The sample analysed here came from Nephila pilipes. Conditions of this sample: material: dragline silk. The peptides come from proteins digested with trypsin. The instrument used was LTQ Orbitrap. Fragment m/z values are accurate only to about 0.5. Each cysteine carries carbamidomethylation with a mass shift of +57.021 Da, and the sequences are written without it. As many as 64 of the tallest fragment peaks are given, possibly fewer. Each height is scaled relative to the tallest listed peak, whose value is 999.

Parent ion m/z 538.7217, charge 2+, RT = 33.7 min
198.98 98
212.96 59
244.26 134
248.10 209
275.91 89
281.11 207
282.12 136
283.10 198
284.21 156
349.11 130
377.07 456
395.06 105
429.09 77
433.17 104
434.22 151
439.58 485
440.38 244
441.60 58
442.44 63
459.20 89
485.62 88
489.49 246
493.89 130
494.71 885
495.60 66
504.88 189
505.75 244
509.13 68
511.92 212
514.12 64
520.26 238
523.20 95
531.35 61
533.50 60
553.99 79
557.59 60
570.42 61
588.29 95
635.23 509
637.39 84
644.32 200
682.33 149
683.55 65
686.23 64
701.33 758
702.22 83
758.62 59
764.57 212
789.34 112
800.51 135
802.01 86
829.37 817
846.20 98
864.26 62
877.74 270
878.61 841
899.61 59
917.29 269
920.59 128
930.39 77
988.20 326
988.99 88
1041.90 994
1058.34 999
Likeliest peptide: SCFQYDEK (confidence 90%)
Calculated monoisotopic mass: 1075.4281 Da
Share of listed intensity explained: 15%
Backbone bonds with an ion: 6 of 7
Precursor neutral mass: 1075.429 Da
Order not fixed by the main ion series: S1-C2
Interpreted peaks:
| m/z | ion |
|---|---|
| 829.37 | y6 |
| 377.07 | b3-H2O |
| 248.10 | b2 |
| 682.33 | y5 |
| 395.06 | b3 |
| 523.20 | b4 |
| 275.91 | y2 |
| 930.39 | b7 |
| 686.23 | b5 |